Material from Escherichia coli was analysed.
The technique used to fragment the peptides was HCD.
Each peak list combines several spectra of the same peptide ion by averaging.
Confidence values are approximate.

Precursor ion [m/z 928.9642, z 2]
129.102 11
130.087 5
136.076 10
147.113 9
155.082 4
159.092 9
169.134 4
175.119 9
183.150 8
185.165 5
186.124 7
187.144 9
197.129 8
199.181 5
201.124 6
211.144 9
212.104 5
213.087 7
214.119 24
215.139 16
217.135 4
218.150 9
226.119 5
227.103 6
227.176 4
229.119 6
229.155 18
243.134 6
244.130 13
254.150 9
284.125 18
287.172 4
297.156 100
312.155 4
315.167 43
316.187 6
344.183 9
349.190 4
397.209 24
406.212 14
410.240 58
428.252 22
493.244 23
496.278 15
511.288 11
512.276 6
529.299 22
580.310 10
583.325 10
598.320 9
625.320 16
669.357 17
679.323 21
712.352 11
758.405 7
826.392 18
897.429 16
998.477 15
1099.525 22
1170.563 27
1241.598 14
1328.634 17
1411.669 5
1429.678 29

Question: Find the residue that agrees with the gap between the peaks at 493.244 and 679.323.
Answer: Between the peaks lies a gap of 186.079, matching tryptophan (W), for which the residue mass is 186.079.

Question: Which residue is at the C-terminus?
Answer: Lysine [K].

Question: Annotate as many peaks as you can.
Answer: 297.16 = b3-H2O | 410.24 = b4-H2O | 315.17 = b3 | 1429.68 = y14 | 1170.56 = y11 | 214.12 = b2 | 493.24 = y5 | 428.25 = b4 | 1099.53 = y10 | 529.30 = b5 | 679.32 = y6 | 826.39 = y7 | 1328.63 = y13 | 669.36 = b7-H2O | 215.14 = internal IT | 897.43 = y8 | 998.48 = y9 | 1241.60 = y12 | 406.21 = y4 | 244.13 = internal AAT | 129.10 = y1-H2O | 511.29 = b5-H2O | 159.09 = imm. W | 218.15 = y2 | 598.32 = b6-H2O | 187.14 = internal IT-CO | 147.11 = y1 | 197.13 = internal IT-H2O | 758.41 = b8 | 186.12 = a2 | 316.19 = internal TIT | 201.12 = y2-NH3 | 226.12 = internal AAT-H2O | 130.09 = y1-NH3 | 1411.67 = y14-H2O | 287.17 = a3 | 349.19 = y3

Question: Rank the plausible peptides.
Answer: (+43.01)-GITITSAATTAFWSGMAK, 99%